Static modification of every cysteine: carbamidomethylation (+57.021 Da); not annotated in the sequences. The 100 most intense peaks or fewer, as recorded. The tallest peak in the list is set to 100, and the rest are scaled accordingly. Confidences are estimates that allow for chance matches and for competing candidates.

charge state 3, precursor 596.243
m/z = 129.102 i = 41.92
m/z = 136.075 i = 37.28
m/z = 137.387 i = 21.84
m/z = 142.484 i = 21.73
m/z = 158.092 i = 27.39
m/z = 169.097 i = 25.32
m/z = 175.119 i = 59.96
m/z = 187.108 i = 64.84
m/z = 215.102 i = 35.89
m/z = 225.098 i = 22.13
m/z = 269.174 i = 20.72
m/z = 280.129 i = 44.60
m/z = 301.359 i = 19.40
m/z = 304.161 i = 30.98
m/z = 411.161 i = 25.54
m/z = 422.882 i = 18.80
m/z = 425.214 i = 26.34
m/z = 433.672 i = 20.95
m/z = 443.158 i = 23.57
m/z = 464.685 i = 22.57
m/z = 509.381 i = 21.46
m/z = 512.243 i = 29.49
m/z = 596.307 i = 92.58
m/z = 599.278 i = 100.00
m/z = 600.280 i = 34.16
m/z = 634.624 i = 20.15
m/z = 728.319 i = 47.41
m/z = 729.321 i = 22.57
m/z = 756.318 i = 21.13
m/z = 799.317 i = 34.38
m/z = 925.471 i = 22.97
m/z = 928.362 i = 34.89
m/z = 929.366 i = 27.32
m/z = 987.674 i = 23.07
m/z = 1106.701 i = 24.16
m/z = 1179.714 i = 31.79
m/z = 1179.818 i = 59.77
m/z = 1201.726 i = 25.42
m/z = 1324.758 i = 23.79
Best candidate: [Delta:H(2)C(2)]-STSSHGTDEMESSSYR
Confidence: favoured
Precursor neutral mass: 1785.707 Da
Assigned peaks:
imm Y 136.075
y1-NH3 158.092
y1 175.119
a2 187.108
b2 215.102
int. SH 225.098
int. HGTD 411.161
y3 425.214
b9++ 464.685
y4 512.243
y5 599.278
y5 13C 600.280
y6 728.319
y6 13C 729.321
b8 799.317
b9 928.362
b9 13C 929.366

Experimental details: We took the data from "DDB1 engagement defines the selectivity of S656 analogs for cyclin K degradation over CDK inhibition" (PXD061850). The biological material was derived from Homo sapiens. Proteins were digested with trypsin. Fragmentation was carried out by HCD, with Q Exactive HF as the instrument.